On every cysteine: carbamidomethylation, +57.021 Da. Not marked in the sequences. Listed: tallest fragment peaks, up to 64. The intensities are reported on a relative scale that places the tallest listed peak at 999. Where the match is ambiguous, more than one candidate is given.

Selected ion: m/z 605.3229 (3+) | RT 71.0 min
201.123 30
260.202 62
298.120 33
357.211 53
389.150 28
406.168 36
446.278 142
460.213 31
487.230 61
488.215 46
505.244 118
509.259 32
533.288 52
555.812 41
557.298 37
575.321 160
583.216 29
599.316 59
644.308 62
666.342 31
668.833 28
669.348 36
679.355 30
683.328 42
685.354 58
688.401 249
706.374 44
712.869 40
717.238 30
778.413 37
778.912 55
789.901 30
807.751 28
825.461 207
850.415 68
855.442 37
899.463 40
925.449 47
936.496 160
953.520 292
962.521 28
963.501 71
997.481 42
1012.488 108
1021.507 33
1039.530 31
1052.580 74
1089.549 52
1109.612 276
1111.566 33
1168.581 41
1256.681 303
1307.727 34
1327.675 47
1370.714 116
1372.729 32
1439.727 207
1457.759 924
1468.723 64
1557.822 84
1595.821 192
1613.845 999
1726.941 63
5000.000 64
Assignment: SIGVSNFGVQHLEWLK [99%]
Theoretical neutral mass: 1812.9523 Da
Annotated peaks:
mz,ion
1613.845,y14
1457.759,y12
1256.681,y10
953.520,y7
1109.612,y9
688.401,y5
1439.727,y12-H2O
825.461,y6
1595.821,y14-H2O
575.321,y4
936.496,y7-NH3
446.278,y3
1370.714,y11
1052.580,y8
1726.941,y15
599.316,prec-H2O 3+
778.912,y13 2+
357.211,b4
557.298,y4-H2O
855.442,y15-NH3 2+
201.123,b2

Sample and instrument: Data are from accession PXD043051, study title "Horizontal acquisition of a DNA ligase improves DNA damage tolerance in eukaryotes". This one is from Adineta vaga. Peptides were generated by digestion with trypsin. MS instrument: timsTOF Pro.